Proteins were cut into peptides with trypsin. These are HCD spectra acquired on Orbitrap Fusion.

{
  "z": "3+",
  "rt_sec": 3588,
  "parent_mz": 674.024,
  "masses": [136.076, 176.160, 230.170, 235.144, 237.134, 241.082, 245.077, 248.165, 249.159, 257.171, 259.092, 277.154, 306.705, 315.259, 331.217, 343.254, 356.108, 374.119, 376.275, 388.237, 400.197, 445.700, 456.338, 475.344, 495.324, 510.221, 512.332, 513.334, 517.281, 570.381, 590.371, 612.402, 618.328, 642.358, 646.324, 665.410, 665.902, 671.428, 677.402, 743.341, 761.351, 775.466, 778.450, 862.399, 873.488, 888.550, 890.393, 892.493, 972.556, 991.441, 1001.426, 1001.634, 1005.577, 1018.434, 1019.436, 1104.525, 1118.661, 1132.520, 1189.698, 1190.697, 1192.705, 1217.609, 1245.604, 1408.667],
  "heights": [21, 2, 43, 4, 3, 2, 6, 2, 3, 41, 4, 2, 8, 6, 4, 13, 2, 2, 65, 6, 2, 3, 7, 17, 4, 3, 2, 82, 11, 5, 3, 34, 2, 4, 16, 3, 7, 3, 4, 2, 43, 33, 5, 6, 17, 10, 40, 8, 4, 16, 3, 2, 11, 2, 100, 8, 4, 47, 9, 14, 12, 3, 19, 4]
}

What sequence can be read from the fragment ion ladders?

The precursor at m/z 674.024, charge 3+, has a neutral mass of 2019.050 Da.

y series read C-terminus first; origin at water plus a proton (19.018):
y1 376.275: +357.257 = K(+229.16)
y2 513.334: +137.059 = H
y3 612.402: +99.068 = V
y4 775.466: +163.064 = Y
y5 888.550: +113.084 = L/I
y6 1001.634: +113.084 = L/I
Subtracting the last y ion from MH+: 1018.42 = a stretch of undetermined residues

b fragments, read from the N-terminus, starting with one proton (1.007):
b1 331.217: +330.210 = T with the terminal +229.16
b2 388.237: +57.020 = G
b3 517.281: +129.044 = E
b4 646.324: +129.043 = E
b5 761.351: +115.027 = D
b6 890.393: +129.042 = E
b7 1019.436: +129.043 = E
b8 1132.520: +113.084 = L/I
b9 1245.604: +113.084 = L/I
b10 1408.667: +163.063 = Y
From the end of the b ladder to the whole peptide (MH+, less water): 593.38 = a stretch of undetermined residues

It matches (+229.16)-TGEEDEELLYVHK(+229.16), which is 2019.057 Da by calculation. The masses do not tell L from I, so that choice is not read from the ladders.

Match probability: 99%
Peak labels: 136.076 (imm Y); 230.170 (whole tag); 237.134 (internal VH); 241.082 (internal EE-H2O); 245.077 (internal ED); 249.159 (internal LY-CO); 257.171 (y2++); 259.092 (internal EE); 277.154 (internal LY); 306.705 (y3++); 331.217 (b1); 356.108 (internal EED-H2O); 374.119 (internal EED); 376.275 (y1); 388.237 (b2); 400.197 (internal YVH); 495.324 (y2-H2O); 513.334 (y2); 517.281 (b3); 612.402 (y3); 618.328 (a4); 646.324 (b4); 743.341 (b5-H2O); 761.351 (b5); 775.466 (y4); 862.399 (a6); 888.550 (y5); 890.393 (b6); 991.441 (a7); 1001.426 (b7-H2O); 1001.634 (y6); 1019.436 (b7); 1104.525 (a8); 1132.520 (b8); 1217.609 (a9); 1245.604 (b9); 1408.667 (b10)
Likely co-fragmented peptide: (+229.16)-LLNTSDVK(+229.16) [z=2] - 456.338 (b2); 475.344 (y2); 570.381 (b3); 590.371 (y3); 671.428 (b4); 677.402 (y4); 778.450 (y5); 873.488 (b6); 892.493 (y6); 972.556 (b7); 1005.577 (y7)